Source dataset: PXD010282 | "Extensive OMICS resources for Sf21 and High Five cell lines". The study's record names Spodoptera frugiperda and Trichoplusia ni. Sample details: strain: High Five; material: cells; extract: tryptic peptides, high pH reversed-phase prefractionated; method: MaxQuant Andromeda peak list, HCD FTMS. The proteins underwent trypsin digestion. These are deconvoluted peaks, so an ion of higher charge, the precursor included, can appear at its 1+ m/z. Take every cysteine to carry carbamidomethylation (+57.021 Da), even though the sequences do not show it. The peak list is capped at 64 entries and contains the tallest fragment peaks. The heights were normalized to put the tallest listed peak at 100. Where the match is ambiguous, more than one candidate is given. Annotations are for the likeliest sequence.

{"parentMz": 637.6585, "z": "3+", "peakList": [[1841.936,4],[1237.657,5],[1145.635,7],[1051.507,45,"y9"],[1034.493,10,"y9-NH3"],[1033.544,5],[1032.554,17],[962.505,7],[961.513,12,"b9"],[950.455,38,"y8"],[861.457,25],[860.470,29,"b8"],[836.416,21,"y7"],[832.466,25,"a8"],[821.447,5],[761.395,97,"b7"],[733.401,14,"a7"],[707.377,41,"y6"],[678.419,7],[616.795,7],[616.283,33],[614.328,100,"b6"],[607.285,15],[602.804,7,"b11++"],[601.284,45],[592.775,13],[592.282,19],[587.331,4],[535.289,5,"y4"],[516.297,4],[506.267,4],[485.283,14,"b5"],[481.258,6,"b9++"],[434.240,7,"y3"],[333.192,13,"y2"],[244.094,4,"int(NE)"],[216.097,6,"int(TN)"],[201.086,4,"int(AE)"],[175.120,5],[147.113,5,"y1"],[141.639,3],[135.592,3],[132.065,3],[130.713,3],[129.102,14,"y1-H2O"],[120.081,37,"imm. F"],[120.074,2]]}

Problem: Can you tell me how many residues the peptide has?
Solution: Its length is 17 residues.

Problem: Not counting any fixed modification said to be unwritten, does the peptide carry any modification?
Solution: No, nothing to report.

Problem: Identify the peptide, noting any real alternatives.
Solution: RTGVAEFVTNEATTTWK (high, 99%)

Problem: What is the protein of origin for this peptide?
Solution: Uncharacterized protein LOC118278488 isoform X1 (LOC118278488, A0A9R0E6M6, Spodoptera frugiperda), residues 79 to 95 (not unique: other genes encoding it, 2).

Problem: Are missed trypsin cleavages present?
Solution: 1; cleavage was missed after R1.